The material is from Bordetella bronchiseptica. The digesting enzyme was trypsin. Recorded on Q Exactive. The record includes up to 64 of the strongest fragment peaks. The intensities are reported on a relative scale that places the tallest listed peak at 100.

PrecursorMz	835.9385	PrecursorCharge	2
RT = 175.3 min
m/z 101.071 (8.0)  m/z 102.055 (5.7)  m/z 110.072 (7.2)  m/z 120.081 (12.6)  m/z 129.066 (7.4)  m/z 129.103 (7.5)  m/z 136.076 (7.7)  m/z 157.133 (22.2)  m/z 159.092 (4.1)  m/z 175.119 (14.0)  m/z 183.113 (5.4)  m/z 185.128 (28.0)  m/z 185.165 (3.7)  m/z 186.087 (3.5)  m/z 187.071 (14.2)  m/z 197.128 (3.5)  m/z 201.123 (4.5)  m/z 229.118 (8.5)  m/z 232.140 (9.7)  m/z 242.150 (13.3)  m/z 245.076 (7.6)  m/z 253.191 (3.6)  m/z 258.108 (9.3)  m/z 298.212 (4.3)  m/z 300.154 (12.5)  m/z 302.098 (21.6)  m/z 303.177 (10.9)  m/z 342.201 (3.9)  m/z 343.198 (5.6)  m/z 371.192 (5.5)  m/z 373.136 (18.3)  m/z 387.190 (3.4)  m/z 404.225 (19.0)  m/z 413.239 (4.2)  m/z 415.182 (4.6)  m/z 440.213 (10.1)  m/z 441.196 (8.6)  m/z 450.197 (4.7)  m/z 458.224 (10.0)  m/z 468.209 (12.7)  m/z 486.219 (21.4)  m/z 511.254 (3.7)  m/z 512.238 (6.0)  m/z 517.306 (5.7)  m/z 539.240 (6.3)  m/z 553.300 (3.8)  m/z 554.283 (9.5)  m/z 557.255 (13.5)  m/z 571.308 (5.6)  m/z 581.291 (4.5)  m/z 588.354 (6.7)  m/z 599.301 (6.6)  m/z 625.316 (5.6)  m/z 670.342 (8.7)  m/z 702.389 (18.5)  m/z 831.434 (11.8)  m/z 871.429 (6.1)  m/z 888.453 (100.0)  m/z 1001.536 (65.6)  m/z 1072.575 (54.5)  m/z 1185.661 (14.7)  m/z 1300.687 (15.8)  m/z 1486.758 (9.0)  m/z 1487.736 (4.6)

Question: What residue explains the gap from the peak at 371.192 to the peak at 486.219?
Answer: The difference is 115.027, which corresponds to aspartate (D), residue mass 115.027.

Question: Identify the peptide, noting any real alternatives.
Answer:
* LAGEDLALGENALTAGR, 0.99

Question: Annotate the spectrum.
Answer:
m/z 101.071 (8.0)[int(AG-CO)]  m/z 102.055 (5.7)[immonium E]  m/z 110.072 (7.2)[n/a]  m/z 120.081 (12.6)[n/a]  m/z 129.066 (7.4)[int(AG)]  m/z 129.103 (7.5)[n/a]  m/z 136.076 (7.7)[n/a]  m/z 157.133 (22.2)[a2]  m/z 159.092 (4.1)[n/a]  m/z 175.119 (14.0)[y1]  m/z 183.113 (5.4)[n/a]  m/z 185.128 (28.0)[b2]  m/z 185.165 (3.7)[n/a]  m/z 186.087 (3.5)[int(NA)]  m/z 187.071 (14.2)[int(GE)]  m/z 197.128 (3.5)[n/a]  m/z 201.123 (4.5)[int(DL-CO)]  m/z 229.118 (8.5)[int(DL)]  m/z 232.140 (9.7)[y2]  m/z 242.150 (13.3)[b3]  m/z 245.076 (7.6)[int(ED)]  m/z 253.191 (3.6)[n/a]  m/z 258.108 (9.3)[int(AGE)]  m/z 298.212 (4.3)[int(LAL)]  m/z 300.154 (12.5)[int(DLA)]  m/z 302.098 (21.6)[int(GED)]  m/z 303.177 (10.9)[y3]  m/z 342.201 (3.9)[n/a]  m/z 343.198 (5.6)[a4]  m/z 371.192 (5.5)[b4]  m/z 373.136 (18.3)[int(AGED)]  m/z 387.190 (3.4)[n/a]  m/z 404.225 (19.0)[y4]  m/z 413.239 (4.2)[int(DLAL)]  m/z 415.182 (4.6)[int(GEDL)]  m/z 440.213 (10.1)[n/a]  m/z 441.196 (8.6)[n/a]  m/z 450.197 (4.7)[n/a]  m/z 458.224 (10.0)[a5]  m/z 468.209 (12.7)[b5-H2O]  m/z 486.219 (21.4)[b5]  m/z 511.254 (3.7)[n/a]  m/z 512.238 (6.0)[n/a]  m/z 517.306 (5.7)[y5]  m/z 539.240 (6.3)[n/a]  m/z 553.300 (3.8)[n/a]  m/z 554.283 (9.5)[n/a]  m/z 557.255 (13.5)[n/a]  m/z 571.308 (5.6)[a6]  m/z 581.291 (4.5)[b6-H2O]  m/z 588.354 (6.7)[n/a]  m/z 599.301 (6.6)[b6]  m/z 625.316 (5.6)[n/a]  m/z 670.342 (8.7)[b7]  m/z 702.389 (18.5)[y7]  m/z 831.434 (11.8)[y8]  m/z 871.429 (6.1)[y9-NH3]  m/z 888.453 (100.0)[y9]  m/z 1001.536 (65.6)[y10]  m/z 1072.575 (54.5)[y11]  m/z 1185.661 (14.7)[y12]  m/z 1300.687 (15.8)[y13]  m/z 1486.758 (9.0)[y15]  m/z 1487.736 (4.6)[n/a]

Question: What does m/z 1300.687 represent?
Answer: That peak, m/z 1300.687, is y13: the last 13 residues (DLALGENALTAGR), charge 1+.

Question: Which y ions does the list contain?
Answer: y1, y2, y3, y4, y5, y7, y8, y9, y10, y11, y12, y13 and y15.

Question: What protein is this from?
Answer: Molybdopterin molybdenumtransferase (L490_1919, A0ABR4RCQ9), residues 157 to 173.